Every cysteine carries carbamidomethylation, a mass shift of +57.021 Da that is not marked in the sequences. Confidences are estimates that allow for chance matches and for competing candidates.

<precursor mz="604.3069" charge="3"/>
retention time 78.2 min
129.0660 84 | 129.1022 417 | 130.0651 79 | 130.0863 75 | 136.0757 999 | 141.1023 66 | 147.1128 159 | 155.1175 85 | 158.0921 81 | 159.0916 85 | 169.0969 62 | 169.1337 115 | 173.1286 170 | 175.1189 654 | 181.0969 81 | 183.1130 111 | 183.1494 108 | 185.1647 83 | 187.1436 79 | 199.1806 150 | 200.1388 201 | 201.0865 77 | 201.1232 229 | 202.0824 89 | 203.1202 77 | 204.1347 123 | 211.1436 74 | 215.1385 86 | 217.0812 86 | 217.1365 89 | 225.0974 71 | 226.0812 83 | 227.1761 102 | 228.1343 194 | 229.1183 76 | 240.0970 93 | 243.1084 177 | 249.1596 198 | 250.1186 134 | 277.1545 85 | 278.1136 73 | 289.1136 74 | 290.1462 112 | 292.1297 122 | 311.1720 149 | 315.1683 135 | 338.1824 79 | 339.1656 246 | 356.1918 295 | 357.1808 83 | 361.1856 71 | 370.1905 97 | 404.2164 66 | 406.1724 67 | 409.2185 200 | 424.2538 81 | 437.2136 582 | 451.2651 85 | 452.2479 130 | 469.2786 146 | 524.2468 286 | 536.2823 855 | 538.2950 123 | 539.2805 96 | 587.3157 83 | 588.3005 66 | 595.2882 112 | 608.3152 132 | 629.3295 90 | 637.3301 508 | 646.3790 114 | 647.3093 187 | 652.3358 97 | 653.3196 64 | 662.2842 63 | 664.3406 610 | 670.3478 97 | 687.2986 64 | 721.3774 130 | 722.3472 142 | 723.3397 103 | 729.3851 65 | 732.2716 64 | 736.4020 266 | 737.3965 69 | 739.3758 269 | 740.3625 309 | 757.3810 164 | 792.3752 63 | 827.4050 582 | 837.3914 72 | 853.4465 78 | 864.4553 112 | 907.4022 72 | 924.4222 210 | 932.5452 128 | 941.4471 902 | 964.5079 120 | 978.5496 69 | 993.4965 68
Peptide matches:
* QNLLSNSLNYQVFDR (99%)
Formula: C79H123N23O26; Error: -1.2 ppm; Share of listed intensity explained: 62%; Observed mass: 1809.899 Da; Order taken from the database: Q1-N2, S5-N6
Matched peaks:
  136.0757 immonium Y
  158.0921 y1-NH3+
  173.1286 int(LS-CO)
  175.1189 y1+
  183.1130 int(LS-H2O)
  199.1806 int(LL-CO)
  200.1388 int(NL-CO)
  201.1232 int(LS)
  202.0824 int(SN)
  225.0974 b2-H2O+
  226.0812 b2-NH3+
  227.1761 int(LL)
  228.1343 int(NL)
  243.1084 b2+
  250.1186 int(NY-CO)
  278.1136 int(NY)
  289.1136 int(SNS)
  290.1462 y2+
  292.1297 int(YQ)
  315.1683 int(LSN)
  338.1824 b3-H2O+
  339.1656 b3-NH3+
  356.1918 b3+
  406.1724 int(NYQ)
  437.2136 y3+
  451.2651 b4-H2O+
  452.2479 b4-NH3+
  469.2786 b4+
  536.2823 y4+
  538.2950 b5-H2O+
  539.2805 b5-NH3+
  647.3093 y5-NH3+
  652.3358 b6-H2O+
  653.3196 b6-NH3+
  664.3406 y5+
  670.3478 b6+
  729.3851 a7+
  739.3758 b7-H2O+
  740.3625 b7-NH3+
  757.3810 b7+
  827.4050 y6+
  853.4465 b8-NH3+
  924.4222 y7-NH3+
  941.4471 y7+
Probable second peptide in the scan: ESTDTDTAEQVIDSFR, charge 3, m/z 605.27; its peaks: b2+ 217.0812, y3+ 409.2185, y4+ 524.2468, y5+ 637.3301, y6+ 736.4020, y7+ 864.4553, y8+ 993.4965

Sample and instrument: Taxon: Nasonia vitripennis. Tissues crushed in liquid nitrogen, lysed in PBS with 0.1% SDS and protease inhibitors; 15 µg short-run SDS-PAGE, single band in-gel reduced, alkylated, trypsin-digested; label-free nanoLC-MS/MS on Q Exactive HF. Enzyme: trypsin. The measurements were made on Q Exactive HF.